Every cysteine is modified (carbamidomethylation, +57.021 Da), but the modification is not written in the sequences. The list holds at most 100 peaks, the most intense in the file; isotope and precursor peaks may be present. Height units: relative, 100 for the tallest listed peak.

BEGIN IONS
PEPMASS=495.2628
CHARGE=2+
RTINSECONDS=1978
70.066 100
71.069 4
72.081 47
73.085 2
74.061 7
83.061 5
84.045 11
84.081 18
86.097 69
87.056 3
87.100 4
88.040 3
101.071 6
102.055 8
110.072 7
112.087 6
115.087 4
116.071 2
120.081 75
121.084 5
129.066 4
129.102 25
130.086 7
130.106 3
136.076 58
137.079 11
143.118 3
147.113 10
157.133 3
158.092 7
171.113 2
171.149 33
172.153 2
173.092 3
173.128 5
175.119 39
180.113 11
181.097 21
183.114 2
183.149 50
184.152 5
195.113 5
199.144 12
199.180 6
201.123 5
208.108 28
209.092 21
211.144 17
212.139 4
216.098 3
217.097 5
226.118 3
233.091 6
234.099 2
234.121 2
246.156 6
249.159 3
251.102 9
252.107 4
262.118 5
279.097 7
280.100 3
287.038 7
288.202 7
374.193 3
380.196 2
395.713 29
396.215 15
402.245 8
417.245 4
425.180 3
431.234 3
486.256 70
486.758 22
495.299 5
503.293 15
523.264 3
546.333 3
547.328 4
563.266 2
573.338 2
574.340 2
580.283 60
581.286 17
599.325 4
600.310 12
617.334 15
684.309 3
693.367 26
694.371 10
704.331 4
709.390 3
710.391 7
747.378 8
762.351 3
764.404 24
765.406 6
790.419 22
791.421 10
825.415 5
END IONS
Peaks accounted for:
imm(P) 70.066
imm(F) 120.081
prec-18^2 486.256
imm(L/I) 86.097
y1 175.119
b2-18 208.108
y6 764.404
prec-18^2 isotope 486.758
b2-17 209.092
y5 617.334
y4 503.293
y5-17 600.310
imm(Q-17) 84.045
y3 402.245
y6-17 747.378
y2 288.202
imm(T) 74.061
y1-17 158.092
imm(R-17) 112.087
y6 isotope 765.406
a1 101.071
imm(F) isotope 121.084
int. FN 262.118
imm(L/I) isotope 87.100
imm(P) isotope 71.069
y5-18 599.325
imm(N) 87.056
b2 226.118
b6-18 684.309
y6-17^2 374.193
int. NT 216.098
y7^2 431.234
int. FN-28 234.121
Putative IDs:
#1 QPFNTNLR: high
Modifications: none; Molecular formula: C43H68N14O13; Calculated monoisotopic mass: 988.5090 Da; Precursor error: +2.0 ppm; Backbone bonds with an ion: 7 of 7

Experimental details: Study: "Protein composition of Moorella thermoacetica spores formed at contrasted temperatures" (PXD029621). The sample under study is from Moorella thermoacetica ATCC 39073. The protein sample was treated with trypsin for digestion. Fragmentation by HCD; spectra measured on Exactive Plus.